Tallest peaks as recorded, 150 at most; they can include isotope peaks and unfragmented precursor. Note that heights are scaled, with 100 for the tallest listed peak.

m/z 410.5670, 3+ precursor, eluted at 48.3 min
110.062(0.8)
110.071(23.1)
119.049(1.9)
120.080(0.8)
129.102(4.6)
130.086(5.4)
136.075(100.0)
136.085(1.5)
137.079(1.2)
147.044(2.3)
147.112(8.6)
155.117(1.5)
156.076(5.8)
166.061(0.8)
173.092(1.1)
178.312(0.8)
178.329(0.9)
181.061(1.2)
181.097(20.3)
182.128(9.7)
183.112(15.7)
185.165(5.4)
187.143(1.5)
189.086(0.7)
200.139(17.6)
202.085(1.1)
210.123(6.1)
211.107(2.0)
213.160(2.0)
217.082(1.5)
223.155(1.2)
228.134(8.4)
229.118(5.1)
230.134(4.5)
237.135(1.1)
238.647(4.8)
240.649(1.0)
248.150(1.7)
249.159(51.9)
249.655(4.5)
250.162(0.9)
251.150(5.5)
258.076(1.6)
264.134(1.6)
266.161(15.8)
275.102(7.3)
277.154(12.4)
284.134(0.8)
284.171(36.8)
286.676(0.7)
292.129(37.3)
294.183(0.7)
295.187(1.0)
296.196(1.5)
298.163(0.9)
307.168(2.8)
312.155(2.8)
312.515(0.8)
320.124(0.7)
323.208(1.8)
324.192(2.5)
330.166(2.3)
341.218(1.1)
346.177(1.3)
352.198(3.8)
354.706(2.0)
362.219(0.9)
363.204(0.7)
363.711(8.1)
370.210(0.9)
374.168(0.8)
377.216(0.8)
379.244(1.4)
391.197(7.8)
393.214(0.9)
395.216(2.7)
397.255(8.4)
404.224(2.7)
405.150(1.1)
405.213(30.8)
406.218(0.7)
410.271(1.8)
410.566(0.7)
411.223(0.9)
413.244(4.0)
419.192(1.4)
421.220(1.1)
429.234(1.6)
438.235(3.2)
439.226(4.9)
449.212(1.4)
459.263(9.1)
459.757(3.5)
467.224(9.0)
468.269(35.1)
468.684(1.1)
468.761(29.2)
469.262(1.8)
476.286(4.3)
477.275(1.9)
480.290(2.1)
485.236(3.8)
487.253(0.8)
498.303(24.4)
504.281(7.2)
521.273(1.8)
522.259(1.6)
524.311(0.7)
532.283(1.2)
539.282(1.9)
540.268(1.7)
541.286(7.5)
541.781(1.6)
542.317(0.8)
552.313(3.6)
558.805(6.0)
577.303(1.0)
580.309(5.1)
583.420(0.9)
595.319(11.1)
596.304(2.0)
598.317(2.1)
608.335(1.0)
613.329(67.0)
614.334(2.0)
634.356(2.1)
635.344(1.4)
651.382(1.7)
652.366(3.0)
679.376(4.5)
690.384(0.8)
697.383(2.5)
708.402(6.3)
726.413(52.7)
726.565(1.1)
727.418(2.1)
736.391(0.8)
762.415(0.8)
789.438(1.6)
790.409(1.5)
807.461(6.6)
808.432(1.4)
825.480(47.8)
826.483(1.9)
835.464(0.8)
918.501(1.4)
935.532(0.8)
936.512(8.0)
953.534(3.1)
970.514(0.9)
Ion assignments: 147.11: y1 +K | 284.17: y2 +H | 397.26: y3 +L | 498.30: y4 +T | 249.66: y4++ | 613.33: y5 +D | 307.17: y5++ | 726.41: y6 +I | 363.71: y6++ | 825.48: y7 +V | 413.24: y7++ | 953.53: y8 +Q | 477.28: y8++ | 558.81: y9++ +Y | 277.15: b2 +LY | 405.21: b3 +Q | 504.28: b4 +V | 129.10: y1-H2O | 130.09: y1-NH3 | 266.16: y2-H2O | 379.24: y3-H2O | 480.29: y4-H2O | 240.65: y4-H2O++ | 595.32: y5-H2O | 596.30: y5-NH3 | 298.16: y5-H2O++ | 708.40: y6-H2O | 354.71: y6-H2O++ | 935.53: y8-H2O | 936.51: y8-NH3 | 468.27: y8-H2O++ | 468.76: y8-NH3++ | 487.25: b4-NH3 | 249.16: a2 | 377.22: a3 | 476.29: a4 | 410.57: p+++ | 185.17: internal VI-CO | 189.09: internal DT-CO | 200.14: internal QV-CO | 213.16: internal VI | 217.08: internal DT | 223.16: internal LH-CO | 228.13: internal QV | 229.12: internal ID | 251.15: internal LH | 264.13: internal YQ-CO | 292.13: internal YQ | 312.16: internal IDT-H2O | 330.17: internal IDT | 341.22: internal QVI | 352.20: internal TLH | 391.20: internal YQV | 429.23: internal VIDT | 467.22: internal DTLH | 110.07: imm. H | 136.08: imm. Y | 137.08: imm. Y 13C | 250.16: a2 13C | 406.22: b3 13C | 469.26: y8-NH3++ 13C | 614.33: y5 13C | 727.42: y6 13C | 826.48: y7 13C
Leading candidate: LYQVIDTLHK
Chance of being right: 99%
Formula: C57H92N14O16
Intensity explained: 78%
Bond coverage: 9 of 9
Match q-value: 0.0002
Order not fixed by the main ion series: none

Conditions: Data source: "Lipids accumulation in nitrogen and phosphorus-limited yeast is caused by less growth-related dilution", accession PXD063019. Species listed for the study: Yarrowia lipolytica and Rhodotorula toruloides. Recorded for this sample: strain: IFO0880; material: cells; method: label-free data-dependent acquisition, Orbitrap Fusion Lumos. Protein digestion was performed with trypsin. Fragmentation mode: HCD.